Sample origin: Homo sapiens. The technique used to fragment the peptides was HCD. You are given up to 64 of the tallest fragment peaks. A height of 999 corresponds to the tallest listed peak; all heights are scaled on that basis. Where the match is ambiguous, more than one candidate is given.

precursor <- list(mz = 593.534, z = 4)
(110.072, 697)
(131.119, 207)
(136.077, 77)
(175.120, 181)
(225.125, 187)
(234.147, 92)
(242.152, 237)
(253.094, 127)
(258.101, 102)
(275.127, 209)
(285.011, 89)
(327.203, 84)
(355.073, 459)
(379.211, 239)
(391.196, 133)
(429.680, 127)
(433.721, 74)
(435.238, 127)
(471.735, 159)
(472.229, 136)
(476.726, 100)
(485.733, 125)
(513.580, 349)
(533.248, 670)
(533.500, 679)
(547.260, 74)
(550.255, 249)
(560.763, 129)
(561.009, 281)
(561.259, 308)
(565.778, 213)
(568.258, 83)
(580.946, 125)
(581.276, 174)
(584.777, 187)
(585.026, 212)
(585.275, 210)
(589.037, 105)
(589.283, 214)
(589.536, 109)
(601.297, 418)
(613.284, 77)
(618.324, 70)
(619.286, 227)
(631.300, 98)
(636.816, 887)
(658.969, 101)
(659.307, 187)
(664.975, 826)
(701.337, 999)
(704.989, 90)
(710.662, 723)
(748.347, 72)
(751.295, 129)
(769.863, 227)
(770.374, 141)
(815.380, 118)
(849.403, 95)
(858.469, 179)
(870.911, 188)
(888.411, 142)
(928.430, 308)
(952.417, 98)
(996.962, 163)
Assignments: 110.072 -> imm H, 136.077 -> imm Y, 175.120 -> y1+, 225.125 -> b2-NH3+, 242.152 -> b2+, 253.094 -> int. HD, 275.127 -> int. HH, 379.211 -> b3+, 433.721 -> y7++, 435.238 -> y3+, 476.726 -> b8-H2O++, 485.733 -> b8++, 513.580 -> y13+++, 533.248 -> y18++++, 533.500 -> y18++++ isotope, 547.260 -> y14+++, 550.255 -> b9++, 565.778 -> y9++, 580.946 -> y15+++, 581.276 -> y15+++ isotope, 589.037 -> precursor-H2O++++, 589.283 -> precursor-NH3++++, 589.536 -> precursor-NH3++++ isotope, 601.297 -> y10++, 613.284 -> b5-H2O+, 619.286 -> y16+++, 631.300 -> b5+, 636.816 -> y11++, 664.975 -> y17+++, 701.337 -> y12++, 710.662 -> y18+++, 769.863 -> y13++, 815.380 -> b7-H2O+, 849.403 -> y7-NH3+, 870.911 -> y15++, 928.430 -> y16++, 996.962 -> y17++
Peptide matches:
  LQHHDTTHEAATYGSMRPYR 99%
Modified residues: none
Formula: C101H151N33O32S
Monoisotopic mass: 2370.0924 Da
Cleavages seen: 13 of 19
Taxon: Homo sapiens